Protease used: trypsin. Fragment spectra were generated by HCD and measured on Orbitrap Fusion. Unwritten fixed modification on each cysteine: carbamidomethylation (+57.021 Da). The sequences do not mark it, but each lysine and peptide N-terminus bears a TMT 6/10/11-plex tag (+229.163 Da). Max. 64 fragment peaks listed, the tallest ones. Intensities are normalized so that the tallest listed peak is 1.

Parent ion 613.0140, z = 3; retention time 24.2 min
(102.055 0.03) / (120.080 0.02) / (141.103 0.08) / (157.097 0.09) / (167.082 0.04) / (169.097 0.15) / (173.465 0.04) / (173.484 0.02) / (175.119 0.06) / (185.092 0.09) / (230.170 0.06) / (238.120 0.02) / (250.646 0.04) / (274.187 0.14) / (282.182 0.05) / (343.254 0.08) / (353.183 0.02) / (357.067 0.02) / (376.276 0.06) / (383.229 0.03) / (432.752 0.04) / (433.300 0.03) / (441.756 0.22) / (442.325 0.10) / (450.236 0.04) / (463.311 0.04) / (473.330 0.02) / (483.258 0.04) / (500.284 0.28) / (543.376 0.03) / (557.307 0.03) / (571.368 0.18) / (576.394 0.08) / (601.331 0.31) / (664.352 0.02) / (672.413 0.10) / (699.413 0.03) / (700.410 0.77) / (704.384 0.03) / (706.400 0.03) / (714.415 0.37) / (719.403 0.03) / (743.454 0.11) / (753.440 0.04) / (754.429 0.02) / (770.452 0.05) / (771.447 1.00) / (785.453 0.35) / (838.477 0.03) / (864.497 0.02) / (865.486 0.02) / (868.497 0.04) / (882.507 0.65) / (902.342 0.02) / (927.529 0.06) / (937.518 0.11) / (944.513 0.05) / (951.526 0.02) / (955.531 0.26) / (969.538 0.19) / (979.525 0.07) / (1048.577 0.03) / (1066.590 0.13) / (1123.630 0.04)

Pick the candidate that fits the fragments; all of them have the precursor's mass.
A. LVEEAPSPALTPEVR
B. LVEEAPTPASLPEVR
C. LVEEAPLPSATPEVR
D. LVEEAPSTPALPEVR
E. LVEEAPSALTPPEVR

Selected: A, LVEEAPSPALTPEVR. b and y ions matched to peaks: 19 for A, 12 for B, 13 for C, 15 for D and 15 for E.

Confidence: very high
Explained peaks:
- 175.119: y1
- 274.187: y2
- 500.284: y4
- 250.646: y4++
- 601.331: y5
- 714.415: y6
- 785.453: y7
- 882.507: y8
- 441.756: y8++
- 969.538: y9
- 1066.590: y10
- 343.254: b1
- 442.325: b2
- 571.368: b3
- 700.410: b4
- 771.447: b5
- 868.497: b6
- 955.531: b7
- 1123.630: b9
- 483.258: y4-NH3
- 864.497: y8-H2O
- 865.486: y8-NH3
- 432.752: y8-H2O++
- 951.526: y9-H2O
- 1048.577: y10-H2O
- 753.440: b5-H2O
- 937.518: b7-H2O
- 543.376: a3
- 672.413: a4
- 743.454: a5
- 141.103: internal-AP-CO
- 157.097: internal-PS-CO
- 167.082: internal-PS-H2O
- 169.097: internal-AP
- 185.092: internal-PS
- 282.182: internal-PAL
- 353.183: internal-APSP
- 383.229: internal-PALT
- 102.055: imm E
- 230.170: tag ion